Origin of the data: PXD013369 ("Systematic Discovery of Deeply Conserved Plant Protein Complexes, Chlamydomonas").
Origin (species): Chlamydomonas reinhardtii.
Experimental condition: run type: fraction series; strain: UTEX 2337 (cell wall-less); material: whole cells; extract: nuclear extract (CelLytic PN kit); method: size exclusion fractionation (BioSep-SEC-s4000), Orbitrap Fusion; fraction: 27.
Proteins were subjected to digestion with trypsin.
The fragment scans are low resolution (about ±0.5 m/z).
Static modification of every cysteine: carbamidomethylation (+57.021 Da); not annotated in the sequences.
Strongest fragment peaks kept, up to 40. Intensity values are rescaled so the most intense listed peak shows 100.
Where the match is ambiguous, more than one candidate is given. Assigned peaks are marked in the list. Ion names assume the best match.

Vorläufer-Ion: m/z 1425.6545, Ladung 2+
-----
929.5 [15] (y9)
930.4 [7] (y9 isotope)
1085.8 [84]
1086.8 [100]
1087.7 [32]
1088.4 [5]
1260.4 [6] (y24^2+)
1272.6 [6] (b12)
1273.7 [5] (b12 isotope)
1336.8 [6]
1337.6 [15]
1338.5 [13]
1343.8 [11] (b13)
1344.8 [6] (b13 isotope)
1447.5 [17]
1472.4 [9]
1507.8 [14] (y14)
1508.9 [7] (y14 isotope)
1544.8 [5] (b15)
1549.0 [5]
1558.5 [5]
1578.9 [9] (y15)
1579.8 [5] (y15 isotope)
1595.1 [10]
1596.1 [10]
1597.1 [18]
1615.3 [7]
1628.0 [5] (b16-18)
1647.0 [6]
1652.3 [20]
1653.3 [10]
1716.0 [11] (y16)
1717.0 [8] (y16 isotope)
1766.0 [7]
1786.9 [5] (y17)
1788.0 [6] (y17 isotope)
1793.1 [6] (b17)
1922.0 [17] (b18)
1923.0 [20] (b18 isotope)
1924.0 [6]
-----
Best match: ALFSSEEAQTAHASNTFEPDEDLAAAK
Conf.: high
Not ruled out: none found
Molecular formula: C122H184N32O47 | Share of listed intensity explained: 31% | Bond coverage: 8 of 26 | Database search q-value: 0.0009 | Protein match: U2A'/phosphoprotein 32 family A C-terminal domain-containing protein (CHLRE_16g679600v5, A0A2K3CV63) | Residues: 174-200